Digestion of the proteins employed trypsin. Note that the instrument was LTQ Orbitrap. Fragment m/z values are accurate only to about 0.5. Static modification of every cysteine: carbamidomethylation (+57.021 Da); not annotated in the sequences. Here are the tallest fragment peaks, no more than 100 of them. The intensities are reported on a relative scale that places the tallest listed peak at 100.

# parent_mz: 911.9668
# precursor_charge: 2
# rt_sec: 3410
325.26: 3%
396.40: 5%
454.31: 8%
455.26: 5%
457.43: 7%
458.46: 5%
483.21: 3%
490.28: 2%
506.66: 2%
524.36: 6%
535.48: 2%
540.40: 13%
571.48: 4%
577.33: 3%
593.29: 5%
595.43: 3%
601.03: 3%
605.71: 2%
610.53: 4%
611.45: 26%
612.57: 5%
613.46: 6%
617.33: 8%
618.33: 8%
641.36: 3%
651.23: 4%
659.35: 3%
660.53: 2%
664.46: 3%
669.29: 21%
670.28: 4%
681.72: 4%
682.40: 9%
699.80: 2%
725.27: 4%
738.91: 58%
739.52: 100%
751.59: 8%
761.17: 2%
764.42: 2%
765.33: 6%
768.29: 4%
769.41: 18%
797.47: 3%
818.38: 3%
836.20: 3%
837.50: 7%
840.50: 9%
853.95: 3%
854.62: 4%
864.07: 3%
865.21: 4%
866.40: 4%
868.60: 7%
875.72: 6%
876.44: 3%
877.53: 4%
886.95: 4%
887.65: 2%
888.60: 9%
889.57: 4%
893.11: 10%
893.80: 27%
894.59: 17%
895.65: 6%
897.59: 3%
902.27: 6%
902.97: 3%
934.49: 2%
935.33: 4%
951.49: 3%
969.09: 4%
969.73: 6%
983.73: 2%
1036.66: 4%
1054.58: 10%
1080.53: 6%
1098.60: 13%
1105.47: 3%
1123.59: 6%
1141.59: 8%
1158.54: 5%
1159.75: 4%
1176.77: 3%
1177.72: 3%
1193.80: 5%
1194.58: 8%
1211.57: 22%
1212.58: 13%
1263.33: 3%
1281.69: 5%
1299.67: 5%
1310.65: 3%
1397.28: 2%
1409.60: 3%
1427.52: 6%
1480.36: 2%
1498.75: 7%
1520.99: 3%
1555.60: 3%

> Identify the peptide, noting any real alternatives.
1. TSNPLVLEEASASQAGSR(+6) (0.99)

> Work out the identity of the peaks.
mz,ion
325.26,y3
396.40,y4
524.36,y5
593.29,y6-18
595.43,b6-17
611.45,y6
612.57,y6 isotope
664.46,y7-18
682.40,y7
769.41,y8
837.50,b8-17
840.50,y9
854.62,b8
951.49,y10-18
1054.58,b10
1080.53,y11-18
1098.60,y11
1123.59,b11-18
1141.59,b11
1194.58,b12-18 or y12-17
1211.57,y12
1281.69,b13-18
1299.67,b13
1310.65,y13
1498.75,b15

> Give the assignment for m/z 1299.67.
m/z 1299.67, ion b13, the first 13 residues (TSNPLVLEEASAS), charge 1+.

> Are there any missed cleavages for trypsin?
None were missed.